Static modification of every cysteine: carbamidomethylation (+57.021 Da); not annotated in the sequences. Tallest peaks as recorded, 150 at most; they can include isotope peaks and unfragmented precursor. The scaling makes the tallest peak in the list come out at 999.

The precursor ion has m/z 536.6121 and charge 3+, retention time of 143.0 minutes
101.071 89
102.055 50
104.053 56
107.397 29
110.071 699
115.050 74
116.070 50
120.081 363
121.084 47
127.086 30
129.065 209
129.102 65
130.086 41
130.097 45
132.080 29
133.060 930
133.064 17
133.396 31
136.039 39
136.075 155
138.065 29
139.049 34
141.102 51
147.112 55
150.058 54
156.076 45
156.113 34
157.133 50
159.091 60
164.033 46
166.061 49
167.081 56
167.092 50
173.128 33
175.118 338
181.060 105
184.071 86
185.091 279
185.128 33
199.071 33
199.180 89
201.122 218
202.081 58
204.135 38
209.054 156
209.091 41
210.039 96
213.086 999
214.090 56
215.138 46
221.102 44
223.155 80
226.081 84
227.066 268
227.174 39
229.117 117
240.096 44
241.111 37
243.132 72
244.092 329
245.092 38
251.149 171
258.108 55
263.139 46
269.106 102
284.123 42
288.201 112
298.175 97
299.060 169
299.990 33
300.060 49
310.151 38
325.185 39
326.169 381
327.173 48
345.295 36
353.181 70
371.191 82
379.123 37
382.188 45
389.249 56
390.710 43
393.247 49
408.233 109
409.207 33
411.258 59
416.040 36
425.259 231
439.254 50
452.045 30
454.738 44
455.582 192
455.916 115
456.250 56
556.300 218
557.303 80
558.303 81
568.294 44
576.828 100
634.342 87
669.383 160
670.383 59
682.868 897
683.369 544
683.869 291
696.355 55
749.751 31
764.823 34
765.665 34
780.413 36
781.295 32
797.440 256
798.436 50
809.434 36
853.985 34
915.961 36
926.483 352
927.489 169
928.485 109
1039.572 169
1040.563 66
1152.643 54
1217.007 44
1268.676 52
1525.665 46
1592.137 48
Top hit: DQPDIIEQIMHLR, confident
Modifications: none | Monoisotopic mass: 1606.8137 Da | Cleavages seen: 11 of 12 | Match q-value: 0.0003 | Species: Brugia malayi | Order taken from the database: D1-Q2
Fragment assignments: y1 = 175.118, y2 = 288.201, y3 = 425.259, y4 = 556.300, y5 = 669.383, y6 = 797.440, y7 = 926.483, y8 = 1039.572, y9 = 1152.643, y9 2+ = 576.828, y10 2+ = 634.342, y11 2+ = 682.868, y11 3+ = 455.582, b2 = 244.092, y3-NH3 = 408.233, y6-NH3 = 780.413, y6-NH3 2+ = 390.710, y7-H2O 2+ = 454.738, b2-H2O = 226.081, b2-NH3 = 227.066, internal PDI = 326.169, internal IEQ-H2O = 353.181, internal IEQ = 371.191, internal IMH = 382.188, internal PDII = 439.254, internal PDIIE = 568.294, internal PDIIEQ = 696.355, Q immonium = 101.071, E immonium = 102.055, M immonium = 104.053, H immonium = 110.071, b2 iso1 = 245.092, internal PDI iso1 = 327.173, y11 3+ iso1 = 455.916, y11 3+ iso2 = 456.250, y4 iso1 = 557.303, y5 iso1 = 670.383, y11 2+ iso1 = 683.369, y11 2+ iso2 = 683.869, y6 iso1 = 798.436, y7 iso1 = 927.489, y7 iso2 = 928.485

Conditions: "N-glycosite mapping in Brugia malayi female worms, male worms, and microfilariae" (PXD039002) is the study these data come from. In terms of species, the sample is from Brugia malayi. Cleaved with trypsin. MS2 spectra: HCD, acquired on Q Exactive.